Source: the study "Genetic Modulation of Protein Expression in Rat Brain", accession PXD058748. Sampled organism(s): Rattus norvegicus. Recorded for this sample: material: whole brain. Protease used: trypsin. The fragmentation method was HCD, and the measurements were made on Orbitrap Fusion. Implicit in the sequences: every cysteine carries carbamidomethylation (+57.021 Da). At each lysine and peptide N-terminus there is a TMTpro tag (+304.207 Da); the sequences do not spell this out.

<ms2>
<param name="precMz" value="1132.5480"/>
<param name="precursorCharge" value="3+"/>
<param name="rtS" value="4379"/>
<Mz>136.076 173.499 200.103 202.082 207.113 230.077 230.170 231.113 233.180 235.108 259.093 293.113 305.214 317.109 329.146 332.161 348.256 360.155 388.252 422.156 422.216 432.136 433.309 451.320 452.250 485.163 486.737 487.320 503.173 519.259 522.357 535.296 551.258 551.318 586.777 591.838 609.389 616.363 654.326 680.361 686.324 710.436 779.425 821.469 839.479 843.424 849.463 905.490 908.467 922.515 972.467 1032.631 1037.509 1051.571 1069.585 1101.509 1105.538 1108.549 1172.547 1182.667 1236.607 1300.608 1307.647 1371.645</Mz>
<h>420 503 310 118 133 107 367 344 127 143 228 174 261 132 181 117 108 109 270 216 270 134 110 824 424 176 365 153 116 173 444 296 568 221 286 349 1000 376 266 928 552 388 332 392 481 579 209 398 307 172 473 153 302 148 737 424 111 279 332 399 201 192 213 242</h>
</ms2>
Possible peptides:
  M[Oxidation]VEYEEAQAYADDNSLLFM[Oxidation]ETSAK - 99%
Modifications: oxidation on M1 and oxidation on M19; Monoisotopic mass: 3394.6082 Da; Precursor mass error: +4.1 ppm; Cleavages seen: 14 of 23; Organism: Rattus norvegicus; Neutral mass: 3394.622 Da
Labelled peaks: 136.076 immonium Y, 305.214 whole tag, 317.109 internal-DNS, 329.146 internal-EAQ, 422.156 internal-EYE, 432.136 internal-DDNS, 433.309 y1-H2O, 451.320 y1, 452.250 b1, 487.320 b2-CH4SO, 522.357 y2, 551.318 b2, 609.389 y3, 616.363 b3-CH4SO, 680.361 b3, 710.436 y4, 779.425 b4-CH4SO, 821.469 y5-H2O, 839.479 y5, 843.424 b4, 908.467 b5-CH4SO, 922.515 y6-CH4SO, 972.467 b5, 1037.509 b6-CH4SO, 1069.585 y7-CH4SO, 1101.509 b6, 1108.549 b7-CH4SO, 1172.547 b7, 1182.667 y8-CH4SO, 1236.607 b8-CH4SO, 1300.608 b8, 1307.647 b9-CH4SO, 1371.645 b9